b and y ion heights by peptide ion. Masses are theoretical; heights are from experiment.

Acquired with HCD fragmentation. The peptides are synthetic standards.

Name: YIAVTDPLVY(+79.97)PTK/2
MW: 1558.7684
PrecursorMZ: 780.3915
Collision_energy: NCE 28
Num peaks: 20
147.113 20 y1
277.155 609 b2
345.213 130 y3
348.192 669 b3
447.260 100 b4
449.228 120 y7^2
548.308 30 b5
557.265 20 y9^2
588.243 260 y4
606.799 20 y10^2
642.318 20 y11^2
663.335 40 b6
687.311 90 y5
800.395 40 y6
873.472 20 b8
897.448 999 y7
1012.475 270 y8
1113.523 819 y9
1212.591 300 y10
1283.628 789 y11

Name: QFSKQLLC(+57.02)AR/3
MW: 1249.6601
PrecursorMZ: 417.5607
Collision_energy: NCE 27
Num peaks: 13
175.119 100 y1
203.597 30 y3^2
246.156 110 y2
260.139 50 y4^2
276.134 10 b2
406.187 999 y3
444.758 50 y7^2
488.274 120 y8^2
491.261 50 b4
519.271 569 y4
561.808 50 y9^2
632.355 240 y5
760.413 120 y6

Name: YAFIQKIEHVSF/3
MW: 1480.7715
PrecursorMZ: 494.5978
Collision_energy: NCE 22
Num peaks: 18
166.086 70 y1
235.108 300 b2
253.118 100 y2
352.187 20 y3
382.176 40 b3
430.237 20 y7^2
495.260 270 b4
550.809 140 y9^2
565.803 70 b9^2
615.338 70 b10^2
618.288 30 y5
624.343 999 y10^2
658.854 80 b11^2
659.861 509 y11^2
731.372 20 y6
751.414 10 b6
859.467 10 y7
987.526 20 y8

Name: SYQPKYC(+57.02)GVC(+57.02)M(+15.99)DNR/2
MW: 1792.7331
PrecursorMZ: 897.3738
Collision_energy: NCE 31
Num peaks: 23
175.119 40 y1
251.103 200 b2
289.162 410 y2
379.161 130 b3
404.189 20 y3
551.224 20 y4
595.723 10 y9^2
604.309 10 b5
659.771 80 y10^2
708.297 999 y11^2
711.255 90 y5
767.372 100 b6
772.326 50 y12^2
810.323 20 y6
853.858 20 y13^2
867.345 150 y7
927.403 30 b7
1027.375 230 y8
1083.493 20 b9
1190.439 290 y9
1318.534 60 y10
1415.586 440 y11
1505.586 40 b12

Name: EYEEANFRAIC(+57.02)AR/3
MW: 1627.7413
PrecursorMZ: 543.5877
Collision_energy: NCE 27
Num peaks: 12
175.119 40 y1
293.113 40 b2
373.708 60 y6^2
406.187 70 y3
447.242 150 y7^2
504.264 340 y8^2
519.271 30 y4
539.782 809 y9^2
590.308 70 y5
604.304 949 y10^2
668.825 999 y11^2
750.357 80 y12^2

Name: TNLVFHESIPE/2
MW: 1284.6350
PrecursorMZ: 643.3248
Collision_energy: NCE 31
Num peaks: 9
148.060 10 y1
216.098 90 b2
245.113 999 y2
329.182 40 b3
428.250 10 b4
712.378 40 b6
841.420 80 b7
928.452 130 b8
1041.536 80 b9